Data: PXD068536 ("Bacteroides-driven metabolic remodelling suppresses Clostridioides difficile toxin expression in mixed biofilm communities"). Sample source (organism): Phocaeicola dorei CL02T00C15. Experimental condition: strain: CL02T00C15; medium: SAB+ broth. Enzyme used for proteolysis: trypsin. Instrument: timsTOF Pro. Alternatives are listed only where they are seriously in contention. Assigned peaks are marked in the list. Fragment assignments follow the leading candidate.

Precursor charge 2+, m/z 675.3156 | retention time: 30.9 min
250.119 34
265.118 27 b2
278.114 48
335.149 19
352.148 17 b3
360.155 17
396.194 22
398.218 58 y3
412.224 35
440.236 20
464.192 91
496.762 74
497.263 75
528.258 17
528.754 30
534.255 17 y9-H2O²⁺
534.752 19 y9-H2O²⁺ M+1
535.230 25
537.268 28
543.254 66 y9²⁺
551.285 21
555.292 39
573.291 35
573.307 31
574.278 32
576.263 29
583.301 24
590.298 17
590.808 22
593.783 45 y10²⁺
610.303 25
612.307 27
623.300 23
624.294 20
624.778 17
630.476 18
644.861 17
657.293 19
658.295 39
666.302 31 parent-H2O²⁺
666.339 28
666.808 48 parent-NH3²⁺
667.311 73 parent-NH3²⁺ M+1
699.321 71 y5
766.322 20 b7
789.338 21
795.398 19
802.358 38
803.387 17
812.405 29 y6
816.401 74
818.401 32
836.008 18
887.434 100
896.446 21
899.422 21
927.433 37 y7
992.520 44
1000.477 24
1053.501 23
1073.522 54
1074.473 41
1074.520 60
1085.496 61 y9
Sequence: YTSADLDWHNK (confident, 99%)
Mods: none | Elemental formula: C60H84N16O20 | Calculated monoisotopic mass: 1348.6048 Da | Error: +8.8 ppm | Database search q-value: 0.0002 | Protein: Flavodoxin (F2Z07_08620, A0A4V2WXH0) | Position in protein: 62-72
Probably mixed in: NYWAGSVHSAMK [z=2] - b2 (278.114), b3 (464.192), b4 (535.230), y8 (816.401), y9 (887.434), y10 (1073.522)